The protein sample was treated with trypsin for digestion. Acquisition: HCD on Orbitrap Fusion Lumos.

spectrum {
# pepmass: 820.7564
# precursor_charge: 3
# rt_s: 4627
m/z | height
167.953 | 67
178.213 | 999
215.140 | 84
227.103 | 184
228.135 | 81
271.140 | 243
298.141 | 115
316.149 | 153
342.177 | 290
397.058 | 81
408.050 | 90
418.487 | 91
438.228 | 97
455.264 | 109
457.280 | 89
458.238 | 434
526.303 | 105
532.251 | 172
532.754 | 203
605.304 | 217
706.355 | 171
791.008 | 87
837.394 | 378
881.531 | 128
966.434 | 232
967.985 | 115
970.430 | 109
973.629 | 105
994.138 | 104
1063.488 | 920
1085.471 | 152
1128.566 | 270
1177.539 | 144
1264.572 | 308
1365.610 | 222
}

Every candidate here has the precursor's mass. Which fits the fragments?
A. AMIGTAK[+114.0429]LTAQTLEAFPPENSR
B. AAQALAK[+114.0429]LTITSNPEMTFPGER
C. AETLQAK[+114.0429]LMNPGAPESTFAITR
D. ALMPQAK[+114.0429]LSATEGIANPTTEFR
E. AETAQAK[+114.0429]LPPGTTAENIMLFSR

Answer: B

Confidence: very strong
Fragment ions: 458.238 = y4; 605.304 = y5; 706.355 = y6; 837.394 = y7; 966.434 = y8; 1063.488 = y9; 532.251 = y9²⁺; 1177.539 = y10; 1264.572 = y11; 1365.610 = y12; 967.985 = y16²⁺; 271.140 = b3; 342.177 = b4; 455.264 = b5; 526.303 = b6; 881.531 = b8; 438.228 = b5-NH3; 215.140 = int(LT); 227.103 = int(PE); 457.280 = int(K[+114.0429]LT); 532.754 = y9²⁺+i